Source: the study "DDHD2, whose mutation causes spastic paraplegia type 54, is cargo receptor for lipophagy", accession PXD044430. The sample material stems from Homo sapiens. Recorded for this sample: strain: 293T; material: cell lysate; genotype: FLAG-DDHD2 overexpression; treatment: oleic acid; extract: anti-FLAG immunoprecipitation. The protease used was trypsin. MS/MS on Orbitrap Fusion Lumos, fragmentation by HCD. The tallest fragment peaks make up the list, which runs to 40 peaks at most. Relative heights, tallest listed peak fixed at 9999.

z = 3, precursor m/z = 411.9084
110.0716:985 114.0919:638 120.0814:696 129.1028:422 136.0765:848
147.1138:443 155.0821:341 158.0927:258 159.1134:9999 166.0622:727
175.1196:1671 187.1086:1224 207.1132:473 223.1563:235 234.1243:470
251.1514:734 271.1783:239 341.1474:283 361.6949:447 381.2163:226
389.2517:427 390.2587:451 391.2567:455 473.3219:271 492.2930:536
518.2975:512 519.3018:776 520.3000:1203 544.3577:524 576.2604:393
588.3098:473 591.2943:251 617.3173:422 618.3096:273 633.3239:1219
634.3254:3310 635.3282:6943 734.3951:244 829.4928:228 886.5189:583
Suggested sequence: IHPGGEVAAVKR [0.99]
PTMs: none
Precursor mass error: +3.6 ppm
Matched intensity: 15%
Bonds covered: 7 of 11
Source protein: Major facilitator superfamily domain-containing protein 10 (MFSD10, Q14728)
Protein positions: 330-341
Measured neutral mass: 1232.703 Da
Assigned peaks: 175.1196 is y1, 110.0716 is immonium H, 251.1514 is b2, 886.5189 is y9, 492.2930 is y10++, 544.3577 is y5, 473.3219 is y4, 158.0927 is y1-NH3, 591.2943 is b6, 223.1563 is a2, 829.4928 is y8